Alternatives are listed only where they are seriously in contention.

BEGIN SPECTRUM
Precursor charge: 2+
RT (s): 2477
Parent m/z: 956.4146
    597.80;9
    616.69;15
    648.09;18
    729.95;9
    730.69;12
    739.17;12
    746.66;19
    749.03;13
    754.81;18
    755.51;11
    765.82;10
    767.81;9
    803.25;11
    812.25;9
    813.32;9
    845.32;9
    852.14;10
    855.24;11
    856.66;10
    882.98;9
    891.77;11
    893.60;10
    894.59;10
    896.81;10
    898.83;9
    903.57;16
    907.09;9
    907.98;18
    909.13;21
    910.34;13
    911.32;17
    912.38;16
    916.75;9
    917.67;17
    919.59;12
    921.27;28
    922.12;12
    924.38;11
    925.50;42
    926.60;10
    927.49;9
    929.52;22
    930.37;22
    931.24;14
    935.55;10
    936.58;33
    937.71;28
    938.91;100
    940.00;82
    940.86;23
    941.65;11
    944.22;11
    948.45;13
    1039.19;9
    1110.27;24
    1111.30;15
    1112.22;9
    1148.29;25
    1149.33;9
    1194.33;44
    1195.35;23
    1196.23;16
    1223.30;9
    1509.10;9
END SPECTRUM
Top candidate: AMSNPTSNAEC(cam)TPADAFK
Probability correct: 0.75
Precursor neutral mass: 1910.815 Da
Annotation: y14 2+ at 754.81; b8 at 803.25

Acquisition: Untargeted LC-MS runs of samples labelled Opuntia (prickly pear cactus), in two groups coded E and EndoR that were acquired on different occasions. Protein cleavage by trypsin. The fragments were produced by CID. Expect fragment mass errors of up to 0.5 m/z.